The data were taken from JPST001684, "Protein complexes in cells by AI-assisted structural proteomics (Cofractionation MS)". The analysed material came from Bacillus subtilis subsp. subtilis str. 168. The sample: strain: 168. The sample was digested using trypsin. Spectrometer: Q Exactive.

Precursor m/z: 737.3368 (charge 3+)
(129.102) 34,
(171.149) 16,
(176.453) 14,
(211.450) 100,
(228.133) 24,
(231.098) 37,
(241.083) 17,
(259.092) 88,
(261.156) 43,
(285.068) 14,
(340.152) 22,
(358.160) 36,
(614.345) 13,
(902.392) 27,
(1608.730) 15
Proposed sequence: EEVVQGQTTAHQPQEGDDNK, probability 0.60
Neutral mass: 2208.989 Da
Peaks accounted for: 129.10 = y1-H2O; 228.13 = internal VQ; 231.10 = a2; 241.08 = b2-H2O; 259.09 = b2; 261.16 = y2; 340.15 = b3-H2O; 358.16 = b3; 902.39 = y8